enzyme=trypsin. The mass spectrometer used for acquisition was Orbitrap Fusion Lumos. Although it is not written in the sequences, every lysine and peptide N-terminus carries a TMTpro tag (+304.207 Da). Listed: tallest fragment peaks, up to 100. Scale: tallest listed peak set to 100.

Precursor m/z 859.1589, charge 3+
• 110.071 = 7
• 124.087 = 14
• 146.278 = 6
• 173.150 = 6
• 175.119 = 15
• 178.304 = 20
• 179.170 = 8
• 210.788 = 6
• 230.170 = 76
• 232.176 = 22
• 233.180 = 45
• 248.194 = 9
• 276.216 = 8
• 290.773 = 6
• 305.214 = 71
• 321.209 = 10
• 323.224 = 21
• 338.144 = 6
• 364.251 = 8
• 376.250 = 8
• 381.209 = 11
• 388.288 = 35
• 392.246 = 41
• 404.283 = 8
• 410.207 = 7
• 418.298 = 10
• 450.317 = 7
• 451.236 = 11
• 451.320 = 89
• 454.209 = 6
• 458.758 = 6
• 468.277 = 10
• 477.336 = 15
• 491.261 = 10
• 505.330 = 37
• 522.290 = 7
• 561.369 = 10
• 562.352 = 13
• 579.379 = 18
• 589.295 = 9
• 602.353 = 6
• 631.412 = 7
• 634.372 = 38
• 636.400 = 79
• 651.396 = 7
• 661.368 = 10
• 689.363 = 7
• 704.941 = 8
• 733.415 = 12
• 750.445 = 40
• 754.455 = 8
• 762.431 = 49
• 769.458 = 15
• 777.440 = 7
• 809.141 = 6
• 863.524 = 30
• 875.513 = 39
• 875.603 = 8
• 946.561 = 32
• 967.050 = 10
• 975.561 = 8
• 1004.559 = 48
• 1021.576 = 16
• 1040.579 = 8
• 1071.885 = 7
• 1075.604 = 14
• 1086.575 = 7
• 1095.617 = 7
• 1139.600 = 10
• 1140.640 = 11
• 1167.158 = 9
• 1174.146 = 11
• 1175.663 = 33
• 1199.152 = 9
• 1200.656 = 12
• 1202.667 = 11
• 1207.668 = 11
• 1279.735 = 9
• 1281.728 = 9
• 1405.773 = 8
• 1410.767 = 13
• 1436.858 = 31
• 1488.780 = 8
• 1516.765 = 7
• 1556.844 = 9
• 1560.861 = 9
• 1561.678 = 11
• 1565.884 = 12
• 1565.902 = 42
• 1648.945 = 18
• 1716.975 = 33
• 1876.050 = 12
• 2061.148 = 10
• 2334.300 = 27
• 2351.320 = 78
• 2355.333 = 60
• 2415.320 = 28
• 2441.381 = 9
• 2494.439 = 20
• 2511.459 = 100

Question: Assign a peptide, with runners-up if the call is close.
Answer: SIEQLEKEM[+15.9949]LNGQK
How sure: 0.99

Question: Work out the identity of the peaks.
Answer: 305.214 intact tag, 364.251 a1+, 392.246 b1+, 451.320 y1+, 477.336 a2+, 505.330 b2+, 561.369 y2-H2O+, 562.352 y2-NH3+, 579.379 y2+, 634.372 b3+, 636.400 y3+, 733.415 y4-NH3+, 750.445 y4+, 762.431 b4+, 863.524 y5+, 875.513 b5+, 946.561 y6-CH4SO+, 1004.559 b6+, 1075.604 y7-CH4SO+, 1139.600 y7+, 1436.858 b7+, 1565.902 b8+, 1648.945 b9-CH4SO+, 2061.148 b13-CH4SO+